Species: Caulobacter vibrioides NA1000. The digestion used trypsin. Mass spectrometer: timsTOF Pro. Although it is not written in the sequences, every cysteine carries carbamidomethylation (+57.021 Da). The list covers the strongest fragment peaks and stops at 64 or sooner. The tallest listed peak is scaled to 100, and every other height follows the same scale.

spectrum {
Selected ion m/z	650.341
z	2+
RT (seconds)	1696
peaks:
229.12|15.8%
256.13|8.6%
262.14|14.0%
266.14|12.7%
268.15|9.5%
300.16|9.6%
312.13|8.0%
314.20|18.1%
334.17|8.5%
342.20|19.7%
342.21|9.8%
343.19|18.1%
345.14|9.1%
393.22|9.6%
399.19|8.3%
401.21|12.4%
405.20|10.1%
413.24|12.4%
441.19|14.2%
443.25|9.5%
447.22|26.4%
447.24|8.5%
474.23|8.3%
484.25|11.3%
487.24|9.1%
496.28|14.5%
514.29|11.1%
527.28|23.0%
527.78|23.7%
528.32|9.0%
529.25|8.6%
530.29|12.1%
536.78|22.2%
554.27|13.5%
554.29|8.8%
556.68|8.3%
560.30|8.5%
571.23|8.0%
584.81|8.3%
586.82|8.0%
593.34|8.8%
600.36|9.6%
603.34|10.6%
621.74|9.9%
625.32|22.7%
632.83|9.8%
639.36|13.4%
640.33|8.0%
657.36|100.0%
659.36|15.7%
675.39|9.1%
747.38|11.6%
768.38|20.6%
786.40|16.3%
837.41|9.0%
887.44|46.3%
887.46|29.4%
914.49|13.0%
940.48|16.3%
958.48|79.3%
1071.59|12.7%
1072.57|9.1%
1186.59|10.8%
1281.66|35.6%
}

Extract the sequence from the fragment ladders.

The precursor is at m/z 650.341, its charge is 2+, and its neutral mass is 1298.667 Da.

For the y series, read from the C-terminus and start from water plus a proton (19.018):
y2 262.14: +243.12 = a gap consistent with D + K, or R + S
y4 447.22: +185.08 = a gap consistent with A + N, or G + Q
y5 560.30: +113.08 = L/I
y6 657.36: +97.06 = P
y7 786.40: +129.04 = perhaps E
y8 887.44: +101.04 = T
y9 958.48: +71.04 = A
y11 1186.59: +228.11 = a gap consistent with D + L/I, or E + V, or M + P
MH+ - last y ion: 113.08 = L/I

With a proton (1.007) as the starting point, the b ladder from the N-terminus reads:
b2 229.12: +228.11 = a gap consistent with D + L/I, or E + V, or M + P
b3 342.20: +113.08 = L/I
b4 413.24: +71.04 = A
b5 514.29: +101.05 = T

The complement of y 1186.59 lies 115.03 from b 229.12: D

Reading, N- to C-terminus: LDLAT[129.04 Da]PL[185.08 Da][243.12 Da] (unresolved stretches are given as masses). Read L as L or I.

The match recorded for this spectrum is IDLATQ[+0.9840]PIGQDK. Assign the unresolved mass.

Q[+0.9840] weighs 129.043, for the gap of 129.04.
GQ weighs 185.080, for the gap of 185.08.
DK weighs 243.122, for the gap of 243.12.
Whole peptide: calculated 1298.672 Da, measured 1298.667.

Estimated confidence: confident
Peak labels: 657.36 -> y6+ | 958.48 -> y9+ | 887.44 -> y8+ | 447.22 -> y4+ | 527.78 -> y10-NH3++ | 527.28 -> y10-H2O++ | 625.32 -> b6-H2O+ | 768.38 -> y7-H2O+ | 342.20 -> b3+ | 314.20 -> a3+ | 786.40 -> y7+ | 940.48 -> y9-H2O+ | 229.12 -> b2+ | 496.28 -> b5-H2O+ | 262.14 -> y2+ | 639.36 -> y6-H2O+ | 413.24 -> b4+ | 514.29 -> b5+ | 1186.59 -> y11+ | 560.30 -> y5+ | 640.33 -> y6-NH3+